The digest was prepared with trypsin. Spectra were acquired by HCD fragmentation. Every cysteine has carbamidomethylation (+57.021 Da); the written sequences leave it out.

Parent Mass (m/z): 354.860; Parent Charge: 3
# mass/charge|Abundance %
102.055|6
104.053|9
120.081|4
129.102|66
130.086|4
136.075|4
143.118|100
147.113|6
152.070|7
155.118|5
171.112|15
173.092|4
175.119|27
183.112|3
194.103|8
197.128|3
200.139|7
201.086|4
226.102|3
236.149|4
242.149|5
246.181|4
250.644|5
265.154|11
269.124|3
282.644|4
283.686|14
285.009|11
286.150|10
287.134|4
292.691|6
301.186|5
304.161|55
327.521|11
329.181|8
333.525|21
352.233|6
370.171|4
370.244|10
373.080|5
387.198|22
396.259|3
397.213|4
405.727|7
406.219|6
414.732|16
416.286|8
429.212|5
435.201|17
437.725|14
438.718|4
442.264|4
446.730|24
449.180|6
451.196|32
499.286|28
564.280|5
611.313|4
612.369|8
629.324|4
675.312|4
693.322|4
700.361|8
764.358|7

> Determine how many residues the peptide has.
Peptide length = 9 residues.

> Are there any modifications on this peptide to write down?
Yes; oxidation on M7.

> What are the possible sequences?
1. GLKAELM(ox)ER	99%

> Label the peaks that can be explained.
imm. E 102.055
imm. M 104.053
a2 143.118
b2 171.112
internal AE-CO 173.092
y1 175.119
y3-CH4SO++ 194.103
internal KA 200.139
internal AE 201.086
y3++ 226.102
y4-CH4SO++ 250.644
y4++ 282.644
y2-H2O 286.150
y2-NH3 287.134
y2 304.161
internal KAE 329.181
p-CH4SO+++ 333.525
b4-H2O 352.233
b4 370.244
y3-CH4SO 387.198
y7-CH4SO++ 414.732
y7-H2O++ 437.725
internal LKAE 442.264
y7++ 446.730
y3 451.196
b5 499.286
y4 564.280
b6 612.369
y5-CH4SO 629.324
y5-H2O 675.312
y5 693.322
y6-CH4SO 700.361
y6 764.358

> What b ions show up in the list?
b2, b4, b5 and b6.

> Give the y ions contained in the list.
y1, y2, y3, y4, y5, y6 and y7.

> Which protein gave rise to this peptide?
Heterogeneous nuclear ribonucleoprotein U (HNRNPU, Q00839), residues 29 to 37.

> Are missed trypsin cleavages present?
1 left uncut: after K3.